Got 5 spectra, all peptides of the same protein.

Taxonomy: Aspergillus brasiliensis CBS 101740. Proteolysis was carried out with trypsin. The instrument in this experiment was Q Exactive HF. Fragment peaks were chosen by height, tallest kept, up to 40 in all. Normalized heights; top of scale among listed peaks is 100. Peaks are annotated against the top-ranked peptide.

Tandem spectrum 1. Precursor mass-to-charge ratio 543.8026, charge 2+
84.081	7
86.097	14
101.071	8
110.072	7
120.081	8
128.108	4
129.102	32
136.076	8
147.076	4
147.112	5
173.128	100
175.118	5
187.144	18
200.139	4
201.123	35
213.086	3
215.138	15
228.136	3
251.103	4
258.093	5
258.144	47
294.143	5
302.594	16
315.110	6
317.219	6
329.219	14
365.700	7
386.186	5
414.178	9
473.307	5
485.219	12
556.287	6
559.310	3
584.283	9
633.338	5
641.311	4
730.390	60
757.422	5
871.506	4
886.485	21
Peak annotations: 147.112 y1, 317.219 y3, 473.307 y5, 633.338 y6, 730.390 y7, 365.700 y7^2, 886.485 y9, 201.123 b2, 258.144 b3, 129.102 y1-H2O, 173.128 a2, 228.136 int GVA, 258.093 int PC(+57.02), 315.110 int PC(+57.02)G, 414.178 int GVPC(+57.02), 485.219 int PC(+57.02)GVA, 584.283 int PC(+57.02)GVAV, 84.081 K-NH3 immonium
Match: TVGVPC(+57.02)GVAVK, probability 99%

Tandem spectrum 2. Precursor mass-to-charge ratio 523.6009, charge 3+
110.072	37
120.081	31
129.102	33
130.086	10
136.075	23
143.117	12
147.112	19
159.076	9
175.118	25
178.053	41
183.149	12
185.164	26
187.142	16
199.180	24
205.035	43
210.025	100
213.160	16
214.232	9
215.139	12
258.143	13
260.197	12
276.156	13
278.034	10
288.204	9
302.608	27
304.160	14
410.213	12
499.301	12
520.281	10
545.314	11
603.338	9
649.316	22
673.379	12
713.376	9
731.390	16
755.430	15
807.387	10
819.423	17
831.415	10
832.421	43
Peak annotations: 147.112 y1, 276.156 y2, 520.281 y4, 649.316 y5, 819.423 y7, 410.213 y7^2, 215.139 b2, 807.387 b7, 129.102 y1-H2O, 130.086 y1-NH3, 258.143 y2-H2O, 187.142 a2, 136.075 Y immonium
Match: TLKEDYGIEMIEK, probability 99%

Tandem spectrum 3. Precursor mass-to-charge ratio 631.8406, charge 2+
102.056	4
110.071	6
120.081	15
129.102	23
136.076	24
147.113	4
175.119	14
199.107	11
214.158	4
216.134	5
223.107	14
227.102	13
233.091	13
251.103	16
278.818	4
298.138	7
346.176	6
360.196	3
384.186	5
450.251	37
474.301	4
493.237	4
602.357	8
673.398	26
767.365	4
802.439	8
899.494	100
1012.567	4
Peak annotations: 175.119 y1, 474.301 y4, 602.357 y5, 673.398 y6, 802.439 y7, 899.494 y8, 450.251 y8^2, 1012.567 y9, 251.103 b2, 233.091 b2-H2O, 346.176 b3-H2O, 223.107 a2, 199.107 int PE-CO, 227.102 int PE, 298.138 int PEA, 102.056 E immonium, 136.076 Y immonium
Match: YSIPEAQTVVR, probability 99%

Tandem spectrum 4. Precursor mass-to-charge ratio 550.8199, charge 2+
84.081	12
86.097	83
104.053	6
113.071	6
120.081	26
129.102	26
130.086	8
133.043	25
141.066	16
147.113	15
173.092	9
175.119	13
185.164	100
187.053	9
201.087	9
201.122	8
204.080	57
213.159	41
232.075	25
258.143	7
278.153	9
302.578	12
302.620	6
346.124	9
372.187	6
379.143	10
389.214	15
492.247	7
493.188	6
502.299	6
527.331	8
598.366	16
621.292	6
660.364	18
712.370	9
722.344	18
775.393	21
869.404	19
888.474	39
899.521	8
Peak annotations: 147.113 y1, 389.214 y3, 502.299 y4, 660.364 y6, 775.393 y7, 888.474 y8, 213.159 b2, 129.102 y1-H2O, 130.086 y1-NH3, 258.143 y2-NH3, 372.187 y3-NH3, 185.164 a2, 84.081 K-NH3 immonium, 86.097 L/I immonium
Match: LVLDGTINQK, probability 99%
Probable co-eluting peptide: C(+57.02)AFTEDVMK (2+), giving 232.075 b2, 278.153 y2, 379.143 b3, 492.247 y4, 621.292 y5, 869.404 y7

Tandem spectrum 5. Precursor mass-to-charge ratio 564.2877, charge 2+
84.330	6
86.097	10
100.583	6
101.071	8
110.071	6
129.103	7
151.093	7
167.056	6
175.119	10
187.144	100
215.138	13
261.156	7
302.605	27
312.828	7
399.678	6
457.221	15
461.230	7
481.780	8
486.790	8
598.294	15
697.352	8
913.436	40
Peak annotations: 261.156 y3, 461.230 y5, 598.294 y6, 697.352 y7, 913.436 y9, 457.221 y9^2, 215.138 b2, 129.103 y1-H2O, 187.144 a2, 86.097 L/I immonium, 110.071 H immonium
Match: TISEVHAEGGK, probability 99%

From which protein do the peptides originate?
Saccharopine dehydrogenase [NADP(+), L-glutamate-forming] (ASPBRDRAFT_75673, A0A1L9UHD6).

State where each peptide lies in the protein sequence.
TISEVHAEGGK (139-149), YSIPEAQTVVR (235-245), TVGVPCGVAVK (397-407), LVLDGTINQK (408-417), TLKEDYGIEMIEK (434-446).

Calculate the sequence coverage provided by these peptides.
Residue count: 56 covered of 448 total (12%).